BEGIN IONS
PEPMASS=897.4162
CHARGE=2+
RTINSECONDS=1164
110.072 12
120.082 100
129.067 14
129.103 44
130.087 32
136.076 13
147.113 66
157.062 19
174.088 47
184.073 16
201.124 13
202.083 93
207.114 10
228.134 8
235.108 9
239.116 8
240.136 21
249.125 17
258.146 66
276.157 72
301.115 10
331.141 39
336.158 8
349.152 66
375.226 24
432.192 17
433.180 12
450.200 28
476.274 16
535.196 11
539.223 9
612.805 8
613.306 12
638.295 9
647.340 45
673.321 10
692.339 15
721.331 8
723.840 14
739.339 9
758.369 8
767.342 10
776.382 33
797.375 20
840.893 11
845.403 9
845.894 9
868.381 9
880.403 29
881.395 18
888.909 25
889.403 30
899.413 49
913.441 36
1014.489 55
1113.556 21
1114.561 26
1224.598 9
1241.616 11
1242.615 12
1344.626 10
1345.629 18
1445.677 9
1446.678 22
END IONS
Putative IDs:
* NSFTCQVTHEGNTVEK (99%)
Formula: C74H116N22O28S; Theoretical neutral mass: 1792.8050 Da; Mass error: +7.2 ppm; Precursor neutral mass: 1792.818 Da; Stretches of unproven order: N1-S2, G11-N12
Fragment ions:
147.113,y1
276.157,y2
375.226,y3
476.274,y4
647.340,y6
776.382,y7
913.441,y8
1014.489,y9
1113.556,y10
1241.616,y11
1344.626,y12
1445.677,y13
202.083,b2
349.152,b3
450.200,b4
129.103,y1-H2O
130.087,y1-NH3
258.146,y2-H2O
758.369,y7-H2O
1224.598,y11-NH3
612.805,y11-NH3++
184.073,b2-H2O
331.141,b3-H2O
432.192,b4-H2O
535.196,b5-H2O
174.088,a2
201.124,int(VT)
207.114,int(SF-CO)
228.134,int(QV)
235.108,int(SF)
239.116,int(TH)
249.125,int(FT)
301.115,int(EGN)
336.158,int(SFT)
110.072,immonium H
120.082,immonium F
613.306,y11-NH3++ iso1
1114.561,y10 iso1
1242.615,y11 iso1

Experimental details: The origin of the sample is Homo sapiens. Conditions of this sample: strain: Huh7; material: cells; extract: Flag immunoprecipitate, in-gel trypsin digest. For digestion, trypsin was used. Fragmentation was carried out by HCD, with Q Exactive HF-X as the instrument.